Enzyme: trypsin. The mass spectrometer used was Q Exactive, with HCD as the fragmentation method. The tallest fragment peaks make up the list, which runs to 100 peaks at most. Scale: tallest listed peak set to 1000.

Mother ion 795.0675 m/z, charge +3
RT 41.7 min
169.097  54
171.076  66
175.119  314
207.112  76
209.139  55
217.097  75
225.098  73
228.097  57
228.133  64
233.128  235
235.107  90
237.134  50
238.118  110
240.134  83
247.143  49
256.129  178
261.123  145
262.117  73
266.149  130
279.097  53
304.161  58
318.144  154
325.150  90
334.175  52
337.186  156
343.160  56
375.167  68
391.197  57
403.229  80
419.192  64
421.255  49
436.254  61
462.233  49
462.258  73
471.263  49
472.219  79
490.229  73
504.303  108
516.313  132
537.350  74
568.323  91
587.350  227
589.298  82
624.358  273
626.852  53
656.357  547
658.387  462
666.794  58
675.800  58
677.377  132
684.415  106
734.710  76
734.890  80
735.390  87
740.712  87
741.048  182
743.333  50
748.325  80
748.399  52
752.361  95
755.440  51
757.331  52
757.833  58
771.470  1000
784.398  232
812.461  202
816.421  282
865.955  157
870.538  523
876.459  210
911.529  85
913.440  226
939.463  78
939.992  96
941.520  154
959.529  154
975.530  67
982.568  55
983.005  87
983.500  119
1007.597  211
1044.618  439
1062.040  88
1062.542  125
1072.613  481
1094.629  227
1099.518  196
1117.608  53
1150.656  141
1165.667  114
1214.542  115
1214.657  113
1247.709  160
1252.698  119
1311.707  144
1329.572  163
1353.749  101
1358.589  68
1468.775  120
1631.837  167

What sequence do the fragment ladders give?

The precursor appears at m/z 795.0675 with charge 3+; its neutral mass is 2382.181 Da.

In the y series, reading runs from the C-terminus and begins at water plus a proton (19.018):
y1 175.119: +156.101 = R
y2 304.161: +129.042 = E
y3 403.229: +99.068 = V
y4 516.313: +113.084 = L/I
y5 587.350: +71.037 = A
y6 658.387: +71.037 = A
y7 771.470: +113.083 = L/I
y8 870.538: +99.068 = V
y9 1007.597: +137.059 = H
y10 1094.629: +87.032 = S
y11 1165.667: +71.038 = A
y12 1252.698: +87.031 = S
y13 1353.749: +101.051 = T
y14 1468.775: +115.026 = D
y15 1631.837: +163.062 = Y
Difference between MH+ and the last y ion: 751.35 = a gap, not read here

Reading from the N-terminal end, the b series starts at a proton (1.007):
b2 261.123: +260.116 = a gap that fits L/I + M(+15.99), or P + Y (order open)
b3 318.144: +57.021 = G
b4 419.192: +101.048 = T
b(n) 752.361: +333.169 = a gap, not read here

From these steps alone: {260.116}GT{333.169}YDTSASHVLAALVER. Mass does not tell L from I, so L stands for either.

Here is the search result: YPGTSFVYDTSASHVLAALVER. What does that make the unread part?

260.116 Da is YP, whose residues add up to 260.116.
333.169 Da is SFV, whose residues add up to 333.169.
Its calculated mass is 2382.186 Da, and the precursor gives 2382.181.

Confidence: near certain, 99%
Peaks accounted for:
175.119	y1+
304.161	y2+
403.229	y3+
516.313	y4+
587.350	y5+
658.387	y6+
771.470	y7+
870.538	y8+
1007.597	y9+
504.303	y9++
1094.629	y10+
1165.667	y11+
1252.698	y12+
626.852	y12++
1353.749	y13+
677.377	y13++
1468.775	y14+
734.890	y14++
1631.837	y15+
816.421	y15++
865.955	y16++
983.005	y18++
1062.040	y20++
740.712	y21+++
261.123	b2+
318.144	b3+
419.192	b4+
752.361	b7+
757.331	b14++
1358.589	b13-H2O+
748.325	b14-H2O++
233.128	a2+
391.197	a4+
207.112	SF-CO internal
209.139	HV-CO internal
217.097	SF-H2O internal
225.098	SH internal
235.107	SF internal
237.134	HV internal
238.118	PGT-H2O internal
247.143	FV internal
256.129	PGT internal
279.097	YD internal
334.175	SFV internal
343.160	PGTS internal
421.255	HVLA internal
490.229	PGTSF internal
589.298	PGTSFV internal
735.390	y14++ isotope
741.048	y21+++ isotope
757.833	b14++ isotope
983.500	y18++ isotope
1062.542	y20++ isotope